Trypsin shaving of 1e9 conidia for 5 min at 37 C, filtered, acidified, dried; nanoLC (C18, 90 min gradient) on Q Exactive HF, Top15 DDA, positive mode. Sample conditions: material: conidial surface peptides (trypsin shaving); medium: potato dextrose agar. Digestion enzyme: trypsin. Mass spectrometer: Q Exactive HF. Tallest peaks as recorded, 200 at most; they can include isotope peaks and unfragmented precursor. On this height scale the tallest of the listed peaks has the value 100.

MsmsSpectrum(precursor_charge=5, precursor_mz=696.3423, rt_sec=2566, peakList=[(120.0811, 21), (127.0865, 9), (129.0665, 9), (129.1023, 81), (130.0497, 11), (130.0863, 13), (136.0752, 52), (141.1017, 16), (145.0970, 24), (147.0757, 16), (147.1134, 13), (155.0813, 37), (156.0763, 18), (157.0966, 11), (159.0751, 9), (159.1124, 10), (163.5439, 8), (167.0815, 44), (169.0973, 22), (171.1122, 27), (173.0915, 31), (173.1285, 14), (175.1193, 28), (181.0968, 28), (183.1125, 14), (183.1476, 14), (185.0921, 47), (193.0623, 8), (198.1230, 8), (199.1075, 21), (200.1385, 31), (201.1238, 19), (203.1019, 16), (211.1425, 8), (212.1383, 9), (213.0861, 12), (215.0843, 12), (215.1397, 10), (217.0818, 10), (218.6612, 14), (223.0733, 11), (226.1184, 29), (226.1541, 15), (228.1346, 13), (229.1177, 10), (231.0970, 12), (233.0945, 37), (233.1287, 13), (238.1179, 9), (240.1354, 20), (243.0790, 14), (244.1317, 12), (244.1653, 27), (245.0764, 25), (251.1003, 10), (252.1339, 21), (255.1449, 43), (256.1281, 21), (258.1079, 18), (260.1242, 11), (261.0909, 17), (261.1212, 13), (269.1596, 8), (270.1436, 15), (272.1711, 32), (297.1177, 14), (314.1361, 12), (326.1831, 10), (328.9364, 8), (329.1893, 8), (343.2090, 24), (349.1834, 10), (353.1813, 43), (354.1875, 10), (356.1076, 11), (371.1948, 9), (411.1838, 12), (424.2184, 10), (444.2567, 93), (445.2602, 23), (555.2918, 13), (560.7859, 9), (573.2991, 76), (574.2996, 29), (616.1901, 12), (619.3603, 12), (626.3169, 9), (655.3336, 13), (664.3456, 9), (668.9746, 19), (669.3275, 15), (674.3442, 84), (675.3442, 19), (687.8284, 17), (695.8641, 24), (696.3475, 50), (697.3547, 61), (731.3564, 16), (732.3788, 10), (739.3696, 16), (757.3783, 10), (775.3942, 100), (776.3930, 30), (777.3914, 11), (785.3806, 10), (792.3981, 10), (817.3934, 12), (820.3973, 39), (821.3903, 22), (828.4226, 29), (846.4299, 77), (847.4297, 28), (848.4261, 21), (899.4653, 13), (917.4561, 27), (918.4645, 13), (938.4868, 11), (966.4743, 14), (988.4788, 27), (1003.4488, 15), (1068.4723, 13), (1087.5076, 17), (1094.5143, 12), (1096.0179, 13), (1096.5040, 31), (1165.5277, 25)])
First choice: EMEDELQKTVPKEEHAGAPAPTATAATTETAPR
How sure: 0.90
Formula: C146H237N41O55S
Error: +0.6 ppm
Matched intensity: 40%
Backbone bonds with an ion: 12 of 32
Stretches of unproven order: E1-M2, E3-K8, T9-A16, G17-A20, P21-A25
Fragment ions: 175.1193 y1 | 272.1711 y2 | 343.2090 y3 | 444.2567 y4 | 573.2991 y5 | 674.3442 y6 | 775.3942 y7 | 846.4299 y8 | 792.3981 y17++ | 261.0909 b2 | 1003.4488 b8 | 1096.0179 b20++ | 255.1449 y2-NH3 | 326.1831 y3-NH3 | 555.2918 y5-H2O | 757.3783 y7-H2O | 828.4226 y8-H2O | 899.4653 y9-H2O | 243.0790 b2-H2O | 616.1901 b5-H2O | 1087.5076 b20-NH3++ | 233.0945 a2 | 226.1184 int GAP | 240.1354 int APA | 252.1339 int APT-H2O | 270.1436 int APT | 353.1813 int ELQ-H2O | 371.1948 int ELQ | 354.1875 int ELQ-H2O isotope | 445.2602 y4 isotope | 574.2996 y5 isotope | 675.3442 y6 isotope | 776.3930 y7 isotope | 777.3914 y7 2nd isotope | 847.4297 y8 isotope | 848.4261 y8 2nd isotope